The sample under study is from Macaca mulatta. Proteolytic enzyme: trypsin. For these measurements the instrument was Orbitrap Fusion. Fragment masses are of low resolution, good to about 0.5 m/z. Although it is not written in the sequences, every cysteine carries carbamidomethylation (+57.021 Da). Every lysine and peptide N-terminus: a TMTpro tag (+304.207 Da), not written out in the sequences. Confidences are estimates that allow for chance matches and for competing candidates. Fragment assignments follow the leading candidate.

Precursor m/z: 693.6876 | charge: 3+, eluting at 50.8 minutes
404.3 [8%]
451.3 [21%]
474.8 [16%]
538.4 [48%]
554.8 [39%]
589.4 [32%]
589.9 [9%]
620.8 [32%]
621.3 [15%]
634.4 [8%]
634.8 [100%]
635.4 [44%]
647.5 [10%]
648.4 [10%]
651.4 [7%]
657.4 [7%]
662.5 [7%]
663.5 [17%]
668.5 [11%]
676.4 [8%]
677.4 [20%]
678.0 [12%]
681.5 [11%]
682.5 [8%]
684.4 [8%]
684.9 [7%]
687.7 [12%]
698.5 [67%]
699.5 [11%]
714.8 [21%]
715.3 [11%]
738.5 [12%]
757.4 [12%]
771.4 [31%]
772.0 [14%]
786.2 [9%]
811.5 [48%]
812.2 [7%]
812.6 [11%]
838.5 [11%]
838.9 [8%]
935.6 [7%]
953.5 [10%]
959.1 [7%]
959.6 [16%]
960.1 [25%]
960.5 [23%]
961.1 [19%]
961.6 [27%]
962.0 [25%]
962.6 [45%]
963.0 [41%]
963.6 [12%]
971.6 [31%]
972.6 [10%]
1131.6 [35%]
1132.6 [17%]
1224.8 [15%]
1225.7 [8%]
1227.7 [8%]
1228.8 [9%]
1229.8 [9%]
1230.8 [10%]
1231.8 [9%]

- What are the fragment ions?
  451.3: y1
538.4: y2
698.5: y3
811.5: y4
554.8: y6²⁺
838.5: y11²⁺
404.3: b1
668.5: b3
971.6: b6
1131.6: b7
634.8: b8²⁺
771.4: b10²⁺
651.4: b3-NH3
953.5: b6-H2O
687.7: precursor-H2O³⁺
699.5: y3 isotope
972.6: b6 isotope
1132.6: b7 isotope

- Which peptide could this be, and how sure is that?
  VTYSSECHLCSK [firm, 99%]

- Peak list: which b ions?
  b1, b3, b6, b7, b8 and b10.

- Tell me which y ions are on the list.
  y1, y2, y3, y4, y6 and y11.

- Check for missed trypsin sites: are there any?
  None were missed.